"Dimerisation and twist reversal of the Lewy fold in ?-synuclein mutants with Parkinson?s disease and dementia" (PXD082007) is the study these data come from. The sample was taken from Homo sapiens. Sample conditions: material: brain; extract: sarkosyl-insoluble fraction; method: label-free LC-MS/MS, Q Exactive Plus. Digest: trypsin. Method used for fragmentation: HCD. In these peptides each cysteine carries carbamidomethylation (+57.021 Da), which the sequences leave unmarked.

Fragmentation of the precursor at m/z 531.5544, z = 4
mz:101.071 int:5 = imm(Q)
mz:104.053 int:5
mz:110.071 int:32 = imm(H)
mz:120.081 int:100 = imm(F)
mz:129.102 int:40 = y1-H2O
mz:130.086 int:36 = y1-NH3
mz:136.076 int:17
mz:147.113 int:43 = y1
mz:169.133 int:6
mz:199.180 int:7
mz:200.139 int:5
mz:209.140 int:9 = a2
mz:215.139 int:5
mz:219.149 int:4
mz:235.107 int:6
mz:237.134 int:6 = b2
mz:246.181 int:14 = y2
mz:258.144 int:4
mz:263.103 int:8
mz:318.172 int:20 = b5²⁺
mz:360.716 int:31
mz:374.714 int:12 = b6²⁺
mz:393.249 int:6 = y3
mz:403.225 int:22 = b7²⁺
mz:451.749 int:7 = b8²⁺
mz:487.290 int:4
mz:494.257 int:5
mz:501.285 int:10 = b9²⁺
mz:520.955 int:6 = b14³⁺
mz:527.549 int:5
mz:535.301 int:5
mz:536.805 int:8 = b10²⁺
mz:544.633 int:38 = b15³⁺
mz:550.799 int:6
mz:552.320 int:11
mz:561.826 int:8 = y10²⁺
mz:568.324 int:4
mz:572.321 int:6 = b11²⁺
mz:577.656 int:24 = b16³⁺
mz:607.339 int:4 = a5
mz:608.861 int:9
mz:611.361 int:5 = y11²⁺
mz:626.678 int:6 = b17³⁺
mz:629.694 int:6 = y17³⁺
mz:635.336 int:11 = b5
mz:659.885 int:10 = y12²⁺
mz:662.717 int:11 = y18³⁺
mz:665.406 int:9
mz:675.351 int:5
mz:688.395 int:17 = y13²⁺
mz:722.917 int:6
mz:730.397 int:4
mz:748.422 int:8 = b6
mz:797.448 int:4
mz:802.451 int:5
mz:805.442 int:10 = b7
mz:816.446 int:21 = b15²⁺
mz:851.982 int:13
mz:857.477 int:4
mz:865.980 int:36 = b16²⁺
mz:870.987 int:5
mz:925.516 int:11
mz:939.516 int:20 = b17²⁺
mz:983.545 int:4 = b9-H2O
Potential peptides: {"HVRQNIGPVAAFRNAVFVK": "very high"}
PTMs: none | Calculated monoisotopic mass: 2122.1912 Da | Error: -1.3 ppm | Bond coverage: 14 of 18 | Protein's organism: Homo sapiens | Neutral mass: 2122.188 Da | Order not fixed by the main ion series: R3-N5, F12-N14